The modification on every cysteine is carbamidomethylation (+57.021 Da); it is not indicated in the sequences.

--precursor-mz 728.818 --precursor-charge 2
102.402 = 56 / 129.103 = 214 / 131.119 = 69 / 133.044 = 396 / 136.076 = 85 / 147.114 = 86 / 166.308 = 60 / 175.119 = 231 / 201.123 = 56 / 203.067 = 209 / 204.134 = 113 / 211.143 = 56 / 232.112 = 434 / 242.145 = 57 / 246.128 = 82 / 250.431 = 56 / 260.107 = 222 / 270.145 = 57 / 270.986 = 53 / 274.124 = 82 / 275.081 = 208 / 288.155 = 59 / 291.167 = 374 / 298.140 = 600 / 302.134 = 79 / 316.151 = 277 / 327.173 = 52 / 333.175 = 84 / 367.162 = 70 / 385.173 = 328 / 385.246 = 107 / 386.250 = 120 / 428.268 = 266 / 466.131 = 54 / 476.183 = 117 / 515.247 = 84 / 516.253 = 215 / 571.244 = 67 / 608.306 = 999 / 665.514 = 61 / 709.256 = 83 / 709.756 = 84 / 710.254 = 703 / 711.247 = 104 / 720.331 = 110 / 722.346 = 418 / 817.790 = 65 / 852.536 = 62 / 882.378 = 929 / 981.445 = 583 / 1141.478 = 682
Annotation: [(147.114, "y1"), (204.134, "y2"), (291.167, "y3"), (608.306, "y6"), (722.346, "y7"), (882.378, "y8"), (981.445, "y9"), (1141.478, "y10"), (571.244, "y10²⁺"), (203.067, "b2"), (316.151, "b3"), (476.183, "b4"), (129.103, "y1-H2O"), (298.140, "b3-H2O"), (288.155, "a3"), (201.123, "int(SI)"), (232.112, "int(CV-CO)"), (246.128, "int(IC-CO)"), (260.107, "int(CV)"), (274.124, "int(IC)"), (275.081, "int(CN)"), (133.044, "imm(C(cam))"), (136.076, "imm(Y)")]
Best match: DSICVCNPGYSGK
Certainty: near certain
Calculated mass: 1455.6123 Da | Explained intensity: 68% | Bonds covered: 9 of 12 | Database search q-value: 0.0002 | Observed mass: 1455.621 Da | Order taken from the database: D1-S2, P8-Y10

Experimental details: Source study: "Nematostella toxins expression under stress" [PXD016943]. Species of origin: Nematostella vectensis. The sample: material: whole polyps (3 females pooled); strain: North Carolina population; treatment: control (20 °C, normal conditions). Enzymatic digestion was performed using trypsin. Tandem mass spectra were obtained on Q Exactive by means of HCD fragmentation.